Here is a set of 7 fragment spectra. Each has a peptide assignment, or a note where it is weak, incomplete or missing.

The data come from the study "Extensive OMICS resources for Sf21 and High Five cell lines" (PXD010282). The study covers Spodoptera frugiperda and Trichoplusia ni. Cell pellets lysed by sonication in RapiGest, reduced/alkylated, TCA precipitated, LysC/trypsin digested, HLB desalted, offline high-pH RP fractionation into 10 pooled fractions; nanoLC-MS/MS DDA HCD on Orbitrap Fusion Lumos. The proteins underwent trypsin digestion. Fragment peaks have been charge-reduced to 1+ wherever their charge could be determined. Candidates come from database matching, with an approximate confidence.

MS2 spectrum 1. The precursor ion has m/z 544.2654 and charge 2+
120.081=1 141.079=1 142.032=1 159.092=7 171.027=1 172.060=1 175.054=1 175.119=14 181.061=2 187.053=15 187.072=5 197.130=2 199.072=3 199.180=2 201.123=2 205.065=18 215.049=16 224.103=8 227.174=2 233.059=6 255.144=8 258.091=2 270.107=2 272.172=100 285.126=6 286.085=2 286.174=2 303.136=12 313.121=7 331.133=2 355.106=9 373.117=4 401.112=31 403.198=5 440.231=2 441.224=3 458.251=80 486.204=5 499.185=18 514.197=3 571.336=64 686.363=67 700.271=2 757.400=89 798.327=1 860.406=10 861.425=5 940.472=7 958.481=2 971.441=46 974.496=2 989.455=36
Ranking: no peptide assigned
Neutral mass: 1086.516 Da

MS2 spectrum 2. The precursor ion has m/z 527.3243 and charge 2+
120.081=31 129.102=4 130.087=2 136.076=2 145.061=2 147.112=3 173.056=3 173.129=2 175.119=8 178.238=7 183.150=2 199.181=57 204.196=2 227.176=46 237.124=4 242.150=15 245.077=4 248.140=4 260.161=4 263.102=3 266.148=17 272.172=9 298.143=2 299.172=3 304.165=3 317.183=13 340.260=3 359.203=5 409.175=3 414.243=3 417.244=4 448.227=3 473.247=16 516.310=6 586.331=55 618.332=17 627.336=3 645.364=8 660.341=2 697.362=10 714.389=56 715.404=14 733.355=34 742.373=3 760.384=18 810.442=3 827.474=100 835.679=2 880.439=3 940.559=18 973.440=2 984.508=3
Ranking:
1. ILLQINSPR (prob. 99%)
Calculated mass: 1052.6342 Da
Neutral mass: 1052.634 Da
Annotation: 827.474 y7 | 199.181 a2 | 714.389 y6 | 586.331 y5 | 227.176 b2 | 940.559 y8 | 473.247 y4 | 242.150 LQ internal | 697.362 y6-17 | 272.172 y2 | 175.119 y1 | 359.203 y3 | 237.124 y4^2+ | 414.243 y7^2+ | 340.260 b3 | 810.442 y7-17

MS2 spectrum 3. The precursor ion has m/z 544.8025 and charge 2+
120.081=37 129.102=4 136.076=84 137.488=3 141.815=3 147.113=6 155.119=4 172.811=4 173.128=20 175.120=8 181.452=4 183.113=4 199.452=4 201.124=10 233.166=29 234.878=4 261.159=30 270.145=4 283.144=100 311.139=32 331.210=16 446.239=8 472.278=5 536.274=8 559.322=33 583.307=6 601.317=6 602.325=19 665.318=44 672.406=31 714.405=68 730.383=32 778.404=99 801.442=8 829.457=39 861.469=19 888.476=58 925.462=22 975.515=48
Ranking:
1. LSSEILDGVR (prob. 99%)
Calculated mass: 1087.5873 Da
Neutral mass: 1087.590 Da
Annotation: 888.476 y8 | 975.515 y9 | 559.322 y5 | 672.406 y6 | 173.128 a2 | 331.210 y3 | 201.124 b2 | 446.239 y4 | 175.120 y1 | 270.145 b3-18 | 183.113 b2-18

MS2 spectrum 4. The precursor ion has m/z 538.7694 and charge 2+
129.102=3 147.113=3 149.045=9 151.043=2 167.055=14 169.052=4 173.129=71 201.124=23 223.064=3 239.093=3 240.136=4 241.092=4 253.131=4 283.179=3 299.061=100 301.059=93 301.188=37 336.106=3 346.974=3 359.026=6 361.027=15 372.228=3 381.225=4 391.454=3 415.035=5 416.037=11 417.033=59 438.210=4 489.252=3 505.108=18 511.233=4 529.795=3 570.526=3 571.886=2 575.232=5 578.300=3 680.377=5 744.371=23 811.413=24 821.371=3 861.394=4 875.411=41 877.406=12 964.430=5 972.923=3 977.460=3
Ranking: not identified
Neutral mass: 1075.524 Da

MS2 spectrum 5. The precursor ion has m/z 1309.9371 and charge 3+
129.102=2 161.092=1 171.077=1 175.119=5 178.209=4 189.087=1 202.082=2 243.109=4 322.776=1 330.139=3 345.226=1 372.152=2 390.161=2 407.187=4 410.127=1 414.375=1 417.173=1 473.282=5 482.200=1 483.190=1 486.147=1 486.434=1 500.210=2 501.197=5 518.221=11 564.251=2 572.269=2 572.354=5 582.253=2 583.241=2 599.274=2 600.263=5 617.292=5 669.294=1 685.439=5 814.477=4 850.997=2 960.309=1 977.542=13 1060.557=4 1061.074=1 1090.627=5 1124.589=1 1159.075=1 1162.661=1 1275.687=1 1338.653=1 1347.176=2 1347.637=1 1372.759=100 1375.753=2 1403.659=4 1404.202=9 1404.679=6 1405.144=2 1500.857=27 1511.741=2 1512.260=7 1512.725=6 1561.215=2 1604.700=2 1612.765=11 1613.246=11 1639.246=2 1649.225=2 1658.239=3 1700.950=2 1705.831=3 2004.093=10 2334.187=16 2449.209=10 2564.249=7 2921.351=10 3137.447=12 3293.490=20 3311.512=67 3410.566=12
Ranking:
1. TSSNQVSSDTDNQDDSQDSSESIKPNAIYEIVQAVR (prob. 99%)
Calculated mass: 3926.7890 Da
Neutral mass: 3926.789 Da
Annotation: 1372.759 y12 | 3311.512 y30 | 1500.857 y13 | 3293.490 y30-18 | 2334.187 y21 | 977.542 y8 | 3137.447 y28 | 3410.566 y31 | 518.221 b5 | 1612.765 y29^2+ | 2449.209 y22 | 2921.351 y26 | 2004.093 y18 | 2564.249 y23 | 600.263 b6-17 | 1090.627 y9 | 501.197 b5-17 | 685.439 y6 | 572.354 y5 | 473.282 y4 | 617.292 b6 | 175.119 y1 | 814.477 y7 | 1403.659 y25^2+ | 243.109 NQ internal | 330.139 SNQ internal | 372.152 b4-18 | 500.210 b5-18 | 1700.950 y15 | 390.161 b4 | 1511.741 y27^2+ | 202.082 SN internal | 599.274 b6-18 | 850.997 y15^2+ | 1159.075 y21-17^2+ | 345.226 y3 | 1275.687 y11 | 189.087 b2 | 171.077 b2-18 | 417.173 SSNQ internal | 161.092 a2

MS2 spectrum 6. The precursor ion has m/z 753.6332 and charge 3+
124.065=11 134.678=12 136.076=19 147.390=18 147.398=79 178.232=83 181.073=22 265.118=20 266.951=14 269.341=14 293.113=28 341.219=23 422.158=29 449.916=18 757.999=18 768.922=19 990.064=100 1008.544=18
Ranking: unidentified
Neutral mass: 2257.878 Da

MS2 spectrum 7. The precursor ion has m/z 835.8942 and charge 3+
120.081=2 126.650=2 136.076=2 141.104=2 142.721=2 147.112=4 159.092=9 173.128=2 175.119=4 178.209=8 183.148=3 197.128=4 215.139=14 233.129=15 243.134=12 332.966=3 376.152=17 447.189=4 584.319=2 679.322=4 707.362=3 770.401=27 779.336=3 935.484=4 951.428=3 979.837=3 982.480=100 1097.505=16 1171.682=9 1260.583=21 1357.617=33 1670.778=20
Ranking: unidentified
Neutral mass: 2504.661 Da